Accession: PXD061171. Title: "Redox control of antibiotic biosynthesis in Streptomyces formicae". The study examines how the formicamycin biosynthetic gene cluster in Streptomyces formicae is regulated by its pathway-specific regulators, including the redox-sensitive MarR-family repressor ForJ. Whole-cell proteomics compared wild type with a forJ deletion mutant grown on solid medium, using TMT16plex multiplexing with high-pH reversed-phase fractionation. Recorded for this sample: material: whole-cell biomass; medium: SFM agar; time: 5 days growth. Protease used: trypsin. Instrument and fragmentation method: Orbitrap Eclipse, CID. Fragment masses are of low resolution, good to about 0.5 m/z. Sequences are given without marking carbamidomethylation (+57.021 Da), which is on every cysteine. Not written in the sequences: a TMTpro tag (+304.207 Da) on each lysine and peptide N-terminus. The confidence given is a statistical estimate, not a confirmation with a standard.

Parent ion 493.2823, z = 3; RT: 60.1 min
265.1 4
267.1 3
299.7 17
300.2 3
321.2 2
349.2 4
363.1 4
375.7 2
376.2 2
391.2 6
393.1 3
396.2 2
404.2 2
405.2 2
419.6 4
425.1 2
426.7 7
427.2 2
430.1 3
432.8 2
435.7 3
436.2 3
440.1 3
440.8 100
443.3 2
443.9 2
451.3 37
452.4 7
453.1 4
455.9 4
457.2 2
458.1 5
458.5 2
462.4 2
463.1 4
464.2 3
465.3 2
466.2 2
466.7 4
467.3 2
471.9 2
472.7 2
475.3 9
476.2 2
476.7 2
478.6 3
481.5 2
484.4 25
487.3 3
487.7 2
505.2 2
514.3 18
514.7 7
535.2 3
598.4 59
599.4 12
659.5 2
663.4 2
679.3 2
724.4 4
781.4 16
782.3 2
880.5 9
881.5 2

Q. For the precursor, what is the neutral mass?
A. First m/z − 1.00728, then × 3: 1476.825 Da.

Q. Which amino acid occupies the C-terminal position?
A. Lysine (K)

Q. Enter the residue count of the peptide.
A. It contains 8 residues.

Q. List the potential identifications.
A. TCSAGVFK
Confidence in the match: very high, 99%

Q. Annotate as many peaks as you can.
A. y1 (451.3), y2 (598.4), y2^2 (299.7), b4 (724.4), b5 (781.4), b5^2 (391.2), b6 (880.5), b6^2 (440.8), b7^2 (514.3), y1 M+1 (452.4), y2 M+1 (599.4), b5 M+1 (782.3), b6 M+1 (881.5)

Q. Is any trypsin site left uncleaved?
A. No, none.